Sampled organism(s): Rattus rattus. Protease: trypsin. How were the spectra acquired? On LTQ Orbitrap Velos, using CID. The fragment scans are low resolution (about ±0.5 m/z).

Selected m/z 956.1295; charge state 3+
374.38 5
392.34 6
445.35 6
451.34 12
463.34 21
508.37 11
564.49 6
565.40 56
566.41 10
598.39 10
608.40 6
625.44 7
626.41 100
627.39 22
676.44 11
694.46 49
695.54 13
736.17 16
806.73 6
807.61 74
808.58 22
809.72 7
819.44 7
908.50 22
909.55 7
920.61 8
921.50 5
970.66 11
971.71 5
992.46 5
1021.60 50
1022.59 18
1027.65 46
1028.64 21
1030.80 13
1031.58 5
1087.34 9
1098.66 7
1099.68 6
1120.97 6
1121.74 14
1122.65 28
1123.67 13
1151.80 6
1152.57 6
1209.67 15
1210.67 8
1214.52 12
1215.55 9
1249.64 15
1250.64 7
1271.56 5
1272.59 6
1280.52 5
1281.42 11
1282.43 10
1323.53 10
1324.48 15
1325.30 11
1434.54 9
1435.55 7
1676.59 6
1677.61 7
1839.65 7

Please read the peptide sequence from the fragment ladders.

Precursor m/z 956.1295 at 3+ works out to 2865.367 Da neutral mass.

y series, read from the C-terminus, starting from water plus a proton (19.018):
y1 451.34: +432.32 = K(+304.21)
y2 508.37: +57.03 = G
y3 565.40: +57.03 = G
y4 694.46: +129.06 = E
y5 807.61: +113.15 = L/I
y6 970.66: +163.05 = Y
y7 1027.65: +56.99 = G
y8 1098.66: +71.01 = A
y ion 1249.64: +150.98 = an unresolved gap
Going from the last y ion to the whole peptide (MH+): 1616.73 = an unresolved gap

In the b series, reading runs from the N-terminus and begins at a proton (1.007):
b1 392.34: +391.33 = S with the terminal +304.21
b2 463.34: +71.00 = A
b3 626.41: +163.07 = Y
b ion 908.50: +282.09 = an unresolved gap
b ion 1021.60: +113.10 = L/I
b ion 1122.65: +101.05 = T
b ion 1209.67: +87.02 = S

b 1209.67 plus y 1249.64 differs from the neutral mass plus two protons by 408.07 = an unresolved gap

So far the sequence reads (+304.21)-SAY{282.09}LTS{408.07}{150.98}AGYLEGGK(+304.21), with masses in place of the unread parts. I and L are not distinguished.

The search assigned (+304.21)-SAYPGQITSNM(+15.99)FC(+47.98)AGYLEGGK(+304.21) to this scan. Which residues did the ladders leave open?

282.09 = PGQ (calculated 282.133)
408.07 = NM(+15.99)F (calculated 408.147)
150.98 = C(+47.98) (calculated 150.994)
Calculated mass 2865.377 Da; observed 2865.367 Da.

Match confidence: 0.90
Peak annotations: {"b1+": 392.34, "b2-H2O+": 445.35, "y1+": 451.34, "b2+": 463.34, "y2+": 508.37, "y3+": 565.40, "y3+ isotope": 566.41, "a3+": 598.39, "b3-H2O+": 608.40, "y9++": 625.44, "b3+": 626.41, "b3+ isotope": 627.39, "y4-H2O+": 676.44, "y4+": 694.46, "y4+ isotope": 695.54, "b11++": 736.17, "y5+": 807.61, "y5+ isotope": 808.58, "b6+": 908.50, "b6+ isotope": 909.55, "b14++": 920.61, "y6+": 970.66, "y6+ isotope": 971.71, "b7+": 1021.60, "b7+ isotope": 1022.59, "y7+": 1027.65, "y7+ isotope": 1028.64, "b16++": 1030.80, "b17++": 1087.34, "y8+": 1098.66, "y8+ isotope": 1099.68, "y18++": 1120.97, "b8+": 1122.65, "b8+ isotope": 1123.67, "b18++": 1151.80, "b9+": 1209.67, "b9+ isotope": 1210.67, "y9+": 1249.64, "y9+ isotope": 1250.64}